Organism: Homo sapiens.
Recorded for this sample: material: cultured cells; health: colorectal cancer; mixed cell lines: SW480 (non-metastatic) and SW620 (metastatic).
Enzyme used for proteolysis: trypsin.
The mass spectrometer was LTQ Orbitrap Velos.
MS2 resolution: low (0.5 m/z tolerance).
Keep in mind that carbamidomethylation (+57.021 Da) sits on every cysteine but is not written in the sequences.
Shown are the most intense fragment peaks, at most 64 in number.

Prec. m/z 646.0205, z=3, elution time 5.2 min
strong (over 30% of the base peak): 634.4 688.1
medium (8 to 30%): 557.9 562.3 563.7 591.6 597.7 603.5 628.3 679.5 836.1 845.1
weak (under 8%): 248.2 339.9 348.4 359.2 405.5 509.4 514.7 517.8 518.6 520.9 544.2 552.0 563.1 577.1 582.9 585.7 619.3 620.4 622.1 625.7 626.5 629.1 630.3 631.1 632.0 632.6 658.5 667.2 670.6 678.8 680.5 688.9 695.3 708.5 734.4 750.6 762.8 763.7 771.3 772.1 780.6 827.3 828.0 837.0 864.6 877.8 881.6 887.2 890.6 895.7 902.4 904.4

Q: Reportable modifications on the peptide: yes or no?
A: No reportable modification.

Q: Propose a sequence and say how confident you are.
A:
1) RRRPENPKPQDGKETK (prob. 99%)

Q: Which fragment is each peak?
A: 248.2: y2; 562.3: y5; 902.4: y8; 517.8: b8^2; 688.1: b11^2; 780.6: b13^2; 845.1: b14^2; 563.7: b14^3; 895.7: b15^2; 597.7: b15^3; 836.1: b14-H2O^2; 563.1: y5 iso1